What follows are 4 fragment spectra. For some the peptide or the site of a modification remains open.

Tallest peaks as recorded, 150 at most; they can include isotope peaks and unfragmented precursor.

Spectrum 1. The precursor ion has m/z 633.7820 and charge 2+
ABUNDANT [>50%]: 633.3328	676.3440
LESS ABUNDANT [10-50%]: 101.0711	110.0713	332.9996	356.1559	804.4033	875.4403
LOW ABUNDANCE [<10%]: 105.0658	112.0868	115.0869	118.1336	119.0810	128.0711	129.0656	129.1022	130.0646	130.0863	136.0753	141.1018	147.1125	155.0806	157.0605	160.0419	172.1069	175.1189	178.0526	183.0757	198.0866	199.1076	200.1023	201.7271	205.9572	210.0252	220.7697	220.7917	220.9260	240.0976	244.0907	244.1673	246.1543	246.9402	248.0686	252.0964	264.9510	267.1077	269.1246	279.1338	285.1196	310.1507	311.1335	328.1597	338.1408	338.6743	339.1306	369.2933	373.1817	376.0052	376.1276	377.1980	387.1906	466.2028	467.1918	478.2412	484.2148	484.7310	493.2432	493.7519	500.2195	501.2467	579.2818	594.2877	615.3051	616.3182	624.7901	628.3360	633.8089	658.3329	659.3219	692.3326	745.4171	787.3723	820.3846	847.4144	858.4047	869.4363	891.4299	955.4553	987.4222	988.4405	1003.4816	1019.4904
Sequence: unassigned

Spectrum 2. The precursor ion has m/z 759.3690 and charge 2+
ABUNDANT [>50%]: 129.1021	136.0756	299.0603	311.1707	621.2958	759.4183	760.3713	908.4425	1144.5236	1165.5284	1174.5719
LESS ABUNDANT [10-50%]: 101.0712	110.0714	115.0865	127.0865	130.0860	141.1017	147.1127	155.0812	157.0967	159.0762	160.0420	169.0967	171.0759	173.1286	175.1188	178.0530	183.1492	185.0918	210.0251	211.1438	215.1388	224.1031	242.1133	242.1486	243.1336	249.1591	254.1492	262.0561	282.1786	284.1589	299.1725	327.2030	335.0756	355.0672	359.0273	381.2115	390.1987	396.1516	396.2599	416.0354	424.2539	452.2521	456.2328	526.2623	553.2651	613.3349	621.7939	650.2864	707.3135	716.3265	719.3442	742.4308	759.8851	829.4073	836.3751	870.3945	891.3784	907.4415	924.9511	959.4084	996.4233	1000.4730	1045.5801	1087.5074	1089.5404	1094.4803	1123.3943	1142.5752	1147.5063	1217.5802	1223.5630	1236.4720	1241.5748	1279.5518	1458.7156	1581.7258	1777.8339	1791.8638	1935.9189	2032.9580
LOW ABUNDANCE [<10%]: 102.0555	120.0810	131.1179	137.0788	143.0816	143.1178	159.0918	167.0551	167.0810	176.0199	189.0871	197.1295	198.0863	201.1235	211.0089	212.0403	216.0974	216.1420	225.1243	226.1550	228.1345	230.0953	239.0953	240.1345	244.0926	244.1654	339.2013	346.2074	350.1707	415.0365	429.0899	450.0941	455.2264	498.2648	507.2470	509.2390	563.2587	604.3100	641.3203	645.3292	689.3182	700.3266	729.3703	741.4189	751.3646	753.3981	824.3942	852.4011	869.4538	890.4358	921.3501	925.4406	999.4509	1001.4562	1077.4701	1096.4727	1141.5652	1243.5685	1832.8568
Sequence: IYPGSGNLYYNEK
Reliability: favoured, 75%
Peak annotations:
  136.0756 imm Y
  621.2958 y11++
  129.1021 y1-H2O+
  1144.5236 y10+
  1241.5748 y11+
  621.7939 y11++ iso1
  716.3265 y5+
  249.1591 a2+
  147.1127 y1+
  553.2651 y4+
  1223.5630 y11-H2O+
  130.0860 y1-NH3+
  1087.5074 y9+
  242.1133 int PGS
  526.2623 int PGSGNL
  390.1987 y3+
  1000.4730 y8+
  224.1031 int PGS-H2O
  829.4073 y6+
  925.4406 y7-H2O+
  102.0555 imm E
  689.3182 b7+
  346.2074 a3+
  137.0788 imm Y iso1

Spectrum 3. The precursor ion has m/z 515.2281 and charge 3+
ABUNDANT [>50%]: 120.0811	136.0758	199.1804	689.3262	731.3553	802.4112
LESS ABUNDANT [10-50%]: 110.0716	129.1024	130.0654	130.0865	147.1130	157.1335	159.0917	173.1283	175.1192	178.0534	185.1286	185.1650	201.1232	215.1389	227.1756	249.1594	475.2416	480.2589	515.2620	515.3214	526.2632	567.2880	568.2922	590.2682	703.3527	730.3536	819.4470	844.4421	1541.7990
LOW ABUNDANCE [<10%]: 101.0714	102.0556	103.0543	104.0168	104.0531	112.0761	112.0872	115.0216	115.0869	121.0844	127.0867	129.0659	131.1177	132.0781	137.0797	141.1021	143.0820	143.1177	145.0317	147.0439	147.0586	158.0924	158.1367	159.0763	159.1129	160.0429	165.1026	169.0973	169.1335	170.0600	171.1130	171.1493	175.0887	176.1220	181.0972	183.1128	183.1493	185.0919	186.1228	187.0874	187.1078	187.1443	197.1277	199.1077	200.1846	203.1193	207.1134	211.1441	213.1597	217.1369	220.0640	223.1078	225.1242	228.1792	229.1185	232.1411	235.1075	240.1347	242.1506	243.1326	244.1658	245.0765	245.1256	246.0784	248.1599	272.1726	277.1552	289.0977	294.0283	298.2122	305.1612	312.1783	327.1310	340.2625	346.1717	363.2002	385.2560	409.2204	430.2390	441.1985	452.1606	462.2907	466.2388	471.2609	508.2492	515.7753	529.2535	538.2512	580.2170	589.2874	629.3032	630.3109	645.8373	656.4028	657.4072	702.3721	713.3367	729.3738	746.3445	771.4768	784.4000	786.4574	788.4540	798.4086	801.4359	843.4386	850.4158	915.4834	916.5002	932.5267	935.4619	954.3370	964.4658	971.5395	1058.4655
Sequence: NC(pam)YQNFLDYHR
Reliability: favoured, 75%
Peak annotations:
  120.0811 imm F
  136.0758 imm Y
  175.1192 y1+
  590.2682 y4+
  110.0716 imm H
  475.2416 y3+
  703.3527 y5+
  964.4658 y7+
  121.0844 imm F iso1
  101.0714 imm Q
  289.0977 b2+
  137.0797 imm Y iso1
  312.1783 y2+
  158.0924 y1-NH3+
  850.4158 y6+
  452.1606 b3+
  538.2512 y8-NH3++
  112.0872 imm R-NH3
  176.1220 y1+ iso1
  580.2170 b4+

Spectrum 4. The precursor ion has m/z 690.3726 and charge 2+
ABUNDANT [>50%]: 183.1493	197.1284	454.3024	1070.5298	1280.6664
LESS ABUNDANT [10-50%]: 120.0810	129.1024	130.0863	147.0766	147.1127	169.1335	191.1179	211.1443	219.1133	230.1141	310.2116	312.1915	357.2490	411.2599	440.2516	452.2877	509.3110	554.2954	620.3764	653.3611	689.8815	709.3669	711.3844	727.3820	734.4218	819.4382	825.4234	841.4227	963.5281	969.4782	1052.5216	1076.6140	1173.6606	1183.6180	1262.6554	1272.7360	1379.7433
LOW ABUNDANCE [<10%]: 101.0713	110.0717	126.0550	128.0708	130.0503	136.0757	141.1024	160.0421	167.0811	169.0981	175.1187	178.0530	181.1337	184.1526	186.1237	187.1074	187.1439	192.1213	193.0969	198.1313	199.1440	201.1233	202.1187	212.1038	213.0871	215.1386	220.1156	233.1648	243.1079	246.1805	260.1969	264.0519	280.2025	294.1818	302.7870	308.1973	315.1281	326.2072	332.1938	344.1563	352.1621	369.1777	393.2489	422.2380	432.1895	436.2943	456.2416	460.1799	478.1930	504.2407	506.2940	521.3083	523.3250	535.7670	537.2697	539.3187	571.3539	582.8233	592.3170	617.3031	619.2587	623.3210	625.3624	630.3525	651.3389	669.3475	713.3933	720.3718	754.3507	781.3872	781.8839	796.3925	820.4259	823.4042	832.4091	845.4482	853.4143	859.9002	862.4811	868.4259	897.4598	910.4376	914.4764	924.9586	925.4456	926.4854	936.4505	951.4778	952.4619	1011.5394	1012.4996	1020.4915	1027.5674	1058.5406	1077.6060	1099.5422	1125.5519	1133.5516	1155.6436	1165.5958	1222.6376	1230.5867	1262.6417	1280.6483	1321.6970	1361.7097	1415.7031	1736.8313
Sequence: VPITQNP(ox)C(cam)PPLK
Reliability: favoured, 75%
Peak annotations:
  454.3024 y4+
  197.1284 b2+
  1070.5298 y9+
  1280.6664 y11+
  183.1493 int PI-CO
  1379.7433 precursor+
  169.1335 a2+
  727.3820 y6+
  211.1443 int PI
  1183.6180 y10+
  129.1024 y1-H2O+
  841.4227 y7+
  1052.5216 y9-H2O+
  1262.6554 y11-H2O+
  653.3611 b6+
  147.1127 y1+
  312.1915 int PIT
  969.4782 y8+
  411.2599 b4+
  554.2954 int PITQN
  440.2516 int PITQ
  310.2116 b3+
  230.1141 int TQ
  130.0863 y1-NH3+
  357.2490 y3+
  344.1563 int TQN
  952.4619 y8-NH3+
  539.3187 b5+
  294.1818 int PIT-H2O
  1165.5958 y10-H2O+
  308.1973 int PPL
  436.2943 y4-H2O+
  393.2489 b4-H2O+
  101.0713 imm Q
  260.1969 y2+
  202.1187 int TQ-CO
  198.1313 b2+ iso1
  187.1439 int IT-CO
  535.7670 y9++
  625.3624 a6+
  215.1386 int IT
  184.1526 int PI-CO iso1
  243.1079 int QN
  521.3083 b5-H2O+
  212.1038 int TQ-H2O

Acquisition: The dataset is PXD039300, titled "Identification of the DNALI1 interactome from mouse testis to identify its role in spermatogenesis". Species: Mus musculus. Testis lysate immunoprecipitated with anti-DNALI1 antibody and protein A/G beads; eluates acetone-precipitated, trypsin-digested; nanoLC on C18 PepMap 25 cm column, 53 min gradient, Orbitrap Fusion, HCD data-dependent acquisition. Conditions of this sample: material: testis; genotype: wild type; treatment: anti-DNALI1 immunoprecipitation; extract: anti-DNALI1 immunoprecipitate; method: Orbitrap Fusion HCD DDA. Digestion was done with trypsin. Processing: isotope clusters collapsed and converted to charge 1; other peaks left as measured.